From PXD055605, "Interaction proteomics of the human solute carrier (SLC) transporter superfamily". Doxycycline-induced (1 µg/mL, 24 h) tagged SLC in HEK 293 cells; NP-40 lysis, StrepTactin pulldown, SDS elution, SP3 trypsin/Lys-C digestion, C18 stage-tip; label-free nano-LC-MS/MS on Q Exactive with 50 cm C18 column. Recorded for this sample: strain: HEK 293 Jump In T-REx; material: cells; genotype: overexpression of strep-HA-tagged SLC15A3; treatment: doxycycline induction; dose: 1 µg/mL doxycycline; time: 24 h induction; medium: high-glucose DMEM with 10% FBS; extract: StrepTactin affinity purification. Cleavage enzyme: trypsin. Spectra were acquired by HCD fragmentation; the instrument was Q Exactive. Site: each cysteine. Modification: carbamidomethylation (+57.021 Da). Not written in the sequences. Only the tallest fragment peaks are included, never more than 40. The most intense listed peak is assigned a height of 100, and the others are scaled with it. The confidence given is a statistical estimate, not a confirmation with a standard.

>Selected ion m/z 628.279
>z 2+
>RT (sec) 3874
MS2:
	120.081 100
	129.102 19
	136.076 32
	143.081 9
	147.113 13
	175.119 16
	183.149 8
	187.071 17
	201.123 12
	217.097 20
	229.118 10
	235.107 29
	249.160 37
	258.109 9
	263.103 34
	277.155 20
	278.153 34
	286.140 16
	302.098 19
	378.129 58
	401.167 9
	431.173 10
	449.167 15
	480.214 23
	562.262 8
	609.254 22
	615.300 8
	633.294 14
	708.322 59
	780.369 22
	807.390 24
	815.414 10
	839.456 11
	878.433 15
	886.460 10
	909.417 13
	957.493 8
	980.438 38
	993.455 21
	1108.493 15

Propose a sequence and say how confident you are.
FDDAVVQ[+0.9840]SDMK
Reliability: high, 99%

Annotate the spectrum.
147.113: y1 | 278.153: y2 | 480.214: y4 | 609.254: y5 | 708.322: y6 | 807.390: y7 | 878.433: y8 | 993.455: y9 | 263.103: b2 | 378.129: b3 | 449.167: b4 | 129.102: y1-H2O | 235.107: a2 | 187.071: int(DA) | 201.123: int(VQ[+0.9840]-CO) | 229.118: int(VQ[+0.9840]) | 286.140: int(DAV) | 302.098: int(DDA) | 401.167: int(DDAV) | 120.081: immonium F

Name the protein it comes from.
Heat shock cognate 71 kDa protein (HSPA8, P11142), residues 78 to 88.

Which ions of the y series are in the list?
y1, y2, y4, y5, y6, y7, y8 and y9.